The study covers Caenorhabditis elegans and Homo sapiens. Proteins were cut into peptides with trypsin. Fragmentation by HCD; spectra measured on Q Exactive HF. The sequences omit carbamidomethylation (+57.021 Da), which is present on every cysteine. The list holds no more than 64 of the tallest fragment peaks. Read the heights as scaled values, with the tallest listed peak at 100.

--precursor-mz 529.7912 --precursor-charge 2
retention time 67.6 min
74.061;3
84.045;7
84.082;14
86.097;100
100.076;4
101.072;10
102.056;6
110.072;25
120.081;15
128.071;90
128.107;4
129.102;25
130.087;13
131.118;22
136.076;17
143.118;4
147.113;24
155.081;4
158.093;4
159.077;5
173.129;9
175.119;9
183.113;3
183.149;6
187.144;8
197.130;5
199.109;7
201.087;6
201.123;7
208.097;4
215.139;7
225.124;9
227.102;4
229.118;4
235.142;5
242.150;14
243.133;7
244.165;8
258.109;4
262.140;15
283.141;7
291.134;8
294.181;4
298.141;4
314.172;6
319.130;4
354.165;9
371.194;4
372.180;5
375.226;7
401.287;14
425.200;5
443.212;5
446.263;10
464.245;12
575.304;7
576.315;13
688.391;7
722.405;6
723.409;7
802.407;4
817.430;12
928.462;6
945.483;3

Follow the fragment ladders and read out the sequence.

The neutral mass of the precursor (m/z 529.7912, 2+) is 1057.568 Da.

y ladder, read from the C-terminal end, beginning with water plus a proton (19.018):
y1 147.113: +128.095 = K
y2 262.140: +115.027 = D
y3 375.226: +113.086 = L/I
y4 446.263: +71.037 = A
y5 575.304: +129.041 = E
y6 688.391: +113.087 = L/I
y7 817.430: +129.039 = E
y8 945.483: +128.053 = Q
From the final y ion to the full peptide (MH+): 113.09 = L/I

b-ion ladder, read starting at the N-terminus, from a single proton (1.007):
b2 242.150: +241.143 = possibly L/I + Q
b3 371.194: +129.044 = E

The peptide that matches is IQELEAIDK, with a calculated mass of 1057.566 Da. Caveat: nothing in these steps tells L from I.

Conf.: 99%
Peaks accounted for:
ion	m/z
y1	147.113
y2	262.140
y3	375.226
y4	446.263
y5	575.304
y6	688.391
y7	817.430
y8	945.483
b2	242.150
b3	371.194
y1-H2O	129.102
y1-NH3	130.087
y8-NH3	928.462
y8-H2O++	464.245
b2-NH3	225.124
b3-NH3	354.165
internal LEA	314.172
internal ELE	372.180
internal ELEA	443.212
Imm-E-H2O	84.045
Imm-K-NH3	84.082
Imm-L/I	86.097
Imm-Q	101.072
Imm-E	102.056